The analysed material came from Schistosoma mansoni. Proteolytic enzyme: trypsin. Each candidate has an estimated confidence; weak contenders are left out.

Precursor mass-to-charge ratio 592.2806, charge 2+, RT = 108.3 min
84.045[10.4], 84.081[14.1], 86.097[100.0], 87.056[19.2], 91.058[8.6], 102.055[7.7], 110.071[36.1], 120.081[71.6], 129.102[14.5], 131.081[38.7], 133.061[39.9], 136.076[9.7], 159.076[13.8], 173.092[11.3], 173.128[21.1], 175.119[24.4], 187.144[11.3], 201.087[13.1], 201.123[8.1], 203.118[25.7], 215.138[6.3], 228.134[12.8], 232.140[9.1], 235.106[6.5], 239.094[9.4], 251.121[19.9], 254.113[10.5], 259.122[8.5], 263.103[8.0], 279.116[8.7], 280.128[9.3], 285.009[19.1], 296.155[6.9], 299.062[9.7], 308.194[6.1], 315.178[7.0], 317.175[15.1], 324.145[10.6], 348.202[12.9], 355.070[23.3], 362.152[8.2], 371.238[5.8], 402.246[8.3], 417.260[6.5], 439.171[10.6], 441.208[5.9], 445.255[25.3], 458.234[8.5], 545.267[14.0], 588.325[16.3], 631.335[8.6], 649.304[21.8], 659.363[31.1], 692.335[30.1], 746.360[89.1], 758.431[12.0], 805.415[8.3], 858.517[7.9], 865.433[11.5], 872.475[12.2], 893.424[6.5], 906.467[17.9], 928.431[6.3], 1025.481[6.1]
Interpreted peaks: y1 +N 133.061, y2 +F 280.128, y7 928.431, y8 +P 1025.481, b2 +SA 159.076, y2-17 263.103, a2 131.081, a3 228.134, PPI internal 308.194, PIH internal 348.202, HWD internal 439.171, PPIH internal 445.255, PPIHW internal 631.335, PIHWD internal 649.304, PPIHWD internal 746.360, imm L/I 86.097, imm N 87.056, imm H 110.071, imm F 120.081
Proposed peptide: SAPPIHWDFN (prob. 90%)
Modified residues: none; Molecular formula: C56H74N14O15; Mass error: +0.7 ppm; Matched intensity: 49%; Bonds covered: 4 of 9; Taxon: Schistosoma mansoni; Observed mass: 1182.547 Da; Order not fixed by the main ion series: S1-A2, P4-D8